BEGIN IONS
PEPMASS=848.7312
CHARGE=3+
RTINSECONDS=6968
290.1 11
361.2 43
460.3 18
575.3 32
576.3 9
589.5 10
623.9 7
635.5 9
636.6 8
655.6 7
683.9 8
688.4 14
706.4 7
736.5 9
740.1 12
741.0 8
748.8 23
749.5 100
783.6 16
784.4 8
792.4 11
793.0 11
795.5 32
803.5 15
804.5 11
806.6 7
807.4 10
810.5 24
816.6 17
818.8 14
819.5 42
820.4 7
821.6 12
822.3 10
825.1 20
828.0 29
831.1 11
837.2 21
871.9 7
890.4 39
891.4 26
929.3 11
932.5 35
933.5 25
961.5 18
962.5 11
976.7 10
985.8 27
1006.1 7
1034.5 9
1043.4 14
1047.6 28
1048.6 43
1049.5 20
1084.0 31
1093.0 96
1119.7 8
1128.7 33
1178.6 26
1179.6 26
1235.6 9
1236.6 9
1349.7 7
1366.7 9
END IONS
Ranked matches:
1. [TMT6plex]-SQSSSLLDMGNM[Oxidation]SASDLDVADR [confident, 98%]
Monoisotopic mass: 2543.1682 Da | Precursor mass error: +1.4 ppm | Explained intensity: 67% | Source protein: Exocyst complex component 1 (EXOC1, Q9NV70) | Location: 487-508 | Species: Homo sapiens | Order not fixed by the main ion series: S1-S5, D21-R22
Peaks accounted for: 290.1 (y2), 361.2 (y3), 460.3 (y4), 575.3 (y5), 576.3 (y5 isotope), 589.5 (y11-H2O^2+), 655.6 (y12^2+), 683.9 (y13^2+), 688.4 (y6), 706.4 (b5), 748.8 (b12^2+), 749.5 (y14^2+), 783.6 (b13-H2O^2+), 792.4 (b13^2+), 803.5 (y7), 819.5 (b6), 820.4 (b6 isotope), 828.0 (b14^2+), 890.4 (y8), 891.4 (y8 isotope), 932.5 (b7), 933.5 (b7 isotope), 961.5 (y9), 962.5 (y9 isotope), 976.7 (b17-H2O^2+), 985.8 (b17^2+), 1047.6 (b8), 1048.6 (y10), 1049.5 (y10 isotope), 1093.0 (b19^2+), 1178.6 (b9), 1235.6 (b10), 1349.7 (b11), 1366.7 (y13)

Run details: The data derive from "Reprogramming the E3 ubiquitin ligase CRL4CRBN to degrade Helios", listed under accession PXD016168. The specimen is from Homo sapiens. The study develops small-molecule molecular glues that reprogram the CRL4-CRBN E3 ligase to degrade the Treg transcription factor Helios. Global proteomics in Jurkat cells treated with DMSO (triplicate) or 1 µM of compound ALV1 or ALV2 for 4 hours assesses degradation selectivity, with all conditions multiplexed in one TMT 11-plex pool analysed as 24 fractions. Experimental condition: run type: fraction series; strain: Jurkat; material: cells; health: T-cell acute lymphoblastic leukemia cell line; time: 4 hours; tmt channels: vehicle (DMSO) x3, ALV1 1 µM, ALV2 1 µM; fraction: 7. The peptides come from proteins digested with trypsin. Fragment spectra were generated by CID and measured on Orbitrap Fusion Lumos. Fragment masses are of low resolution, good to about 0.5 m/z.